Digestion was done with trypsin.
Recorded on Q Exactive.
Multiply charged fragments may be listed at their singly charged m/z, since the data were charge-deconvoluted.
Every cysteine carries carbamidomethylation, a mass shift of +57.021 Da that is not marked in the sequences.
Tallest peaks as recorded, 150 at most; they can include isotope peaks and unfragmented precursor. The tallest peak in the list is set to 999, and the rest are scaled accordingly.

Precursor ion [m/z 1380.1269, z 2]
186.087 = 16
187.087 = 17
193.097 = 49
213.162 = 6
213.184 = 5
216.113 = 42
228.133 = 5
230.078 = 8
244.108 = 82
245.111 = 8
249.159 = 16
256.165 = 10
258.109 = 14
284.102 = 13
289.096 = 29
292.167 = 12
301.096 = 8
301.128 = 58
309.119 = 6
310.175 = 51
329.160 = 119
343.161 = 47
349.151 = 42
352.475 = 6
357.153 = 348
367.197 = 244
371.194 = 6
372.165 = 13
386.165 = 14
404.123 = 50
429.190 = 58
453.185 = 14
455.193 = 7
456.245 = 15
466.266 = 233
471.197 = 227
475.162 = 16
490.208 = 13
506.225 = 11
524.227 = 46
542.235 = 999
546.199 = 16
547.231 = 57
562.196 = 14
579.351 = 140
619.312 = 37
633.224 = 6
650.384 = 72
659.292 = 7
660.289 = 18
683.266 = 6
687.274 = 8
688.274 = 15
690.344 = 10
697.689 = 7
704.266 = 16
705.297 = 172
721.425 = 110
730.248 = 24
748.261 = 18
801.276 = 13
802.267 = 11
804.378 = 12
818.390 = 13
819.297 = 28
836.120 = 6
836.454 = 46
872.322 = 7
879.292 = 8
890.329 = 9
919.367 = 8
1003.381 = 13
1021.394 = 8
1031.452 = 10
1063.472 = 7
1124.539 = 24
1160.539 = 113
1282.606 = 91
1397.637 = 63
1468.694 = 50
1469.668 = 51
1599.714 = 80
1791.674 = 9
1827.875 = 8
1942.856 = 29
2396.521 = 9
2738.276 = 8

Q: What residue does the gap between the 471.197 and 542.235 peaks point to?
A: Subtraction gives 71.038, which matches the residue mass of alanine (A) (71.037).

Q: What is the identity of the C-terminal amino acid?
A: That is lysine (K).

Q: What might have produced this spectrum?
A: (ac)-AGWNAYIDNLMADGTCQDAAIVGYK
Confidence: confident

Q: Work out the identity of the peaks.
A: 186.087 is int NA, 213.162 is int IV, 216.113 is int GW-CO, 228.133 is int NL, 230.078 is int DN, 244.108 is int GW, 245.111 is int GW 13C, 256.165 is int AAI, 258.109 is int DAA, 289.096 is int CQ, 292.167 is y2-H2O, 301.128 is int WN, 310.175 is y2, 329.160 is a3, 343.161 is int IDN, 349.151 is int NAY, 357.153 is b3, 367.197 is y3, 371.194 is int DAAI, 372.165 is int WNA, 386.165 is int QDAA, 404.123 is int CQD, 429.190 is int GWNA, 453.185 is b4-H2O, 456.245 is int IDNL, 466.266 is y4, 471.197 is b4, 475.162 is int CQDA, 506.225 is int YIDN, 524.227 is b5-H2O, 542.235 is b5, 579.351 is y5, 650.384 is y6, 688.274 is b6-NH3, 705.297 is b6, 721.425 is y7, 818.390 is b7, 836.454 is y8, 1124.539 is y10, 1160.539 is b10, 1282.606 is y12, 1397.637 is y13, 1599.714 is y15

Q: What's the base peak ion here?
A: m/z 542.235 is due to b5, that is, the first 5 residues (AGWNA), charge 1+.

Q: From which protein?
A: Profilin-1 (PFN1, P07737), residues 2 to 26.